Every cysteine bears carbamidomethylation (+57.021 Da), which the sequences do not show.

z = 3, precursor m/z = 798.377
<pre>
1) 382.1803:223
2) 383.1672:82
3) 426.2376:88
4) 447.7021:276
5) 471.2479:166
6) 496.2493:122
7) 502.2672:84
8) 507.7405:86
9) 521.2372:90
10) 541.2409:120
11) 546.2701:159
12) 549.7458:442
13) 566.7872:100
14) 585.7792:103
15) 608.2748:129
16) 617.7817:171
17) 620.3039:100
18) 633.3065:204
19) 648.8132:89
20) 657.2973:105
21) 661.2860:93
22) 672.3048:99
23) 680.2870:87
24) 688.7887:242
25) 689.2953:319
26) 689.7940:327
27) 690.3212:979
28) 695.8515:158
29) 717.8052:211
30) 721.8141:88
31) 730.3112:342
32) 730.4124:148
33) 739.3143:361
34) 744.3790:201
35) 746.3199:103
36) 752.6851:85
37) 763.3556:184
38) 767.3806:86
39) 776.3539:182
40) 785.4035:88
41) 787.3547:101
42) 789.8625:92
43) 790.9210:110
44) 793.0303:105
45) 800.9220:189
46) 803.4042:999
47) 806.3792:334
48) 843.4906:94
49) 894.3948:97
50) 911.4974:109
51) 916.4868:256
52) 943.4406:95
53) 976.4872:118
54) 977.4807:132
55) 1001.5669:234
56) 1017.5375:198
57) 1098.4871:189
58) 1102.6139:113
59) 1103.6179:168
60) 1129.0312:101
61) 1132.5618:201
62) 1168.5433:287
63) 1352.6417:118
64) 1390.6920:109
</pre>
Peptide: HPVHYEMFGYDTLIGSHFDK, 99%
Modified residues: none; Calculated mass: 2392.0947 Da; Explained intensity: 57%; Measured neutral mass: 2392.109 Da; Residues the ladder does not order: P2-H4, Y5-E6, H17-K20
Fragment ions: 382.18 b6++, 447.70 b7++, 471.25 b4, 521.24 b8++, 546.27 y4, 549.75 b9++, 566.79 y10++, 633.31 y5, 672.30 y6-H2O, 688.79 b11++, 689.30 b11++ isotope, 689.79 b11++ 2nd isotope, 690.32 y6, 730.31 b12-H2O++, 739.31 b12++, 752.69 y19+++, 763.36 b6, 785.40 y7-H2O, 803.40 y7, 894.39 b7, 916.49 y8, 1017.54 y9, 1098.49 b9, 1132.56 y10, 1352.64 y12

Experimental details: organism=Adineta vaga. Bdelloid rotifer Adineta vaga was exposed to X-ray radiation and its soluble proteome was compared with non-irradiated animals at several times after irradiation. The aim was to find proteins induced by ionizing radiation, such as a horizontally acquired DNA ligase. Conditions of this sample: material: whole animal soluble protein extract. Digest: trypsin. The instrument in this experiment was timsTOF Pro.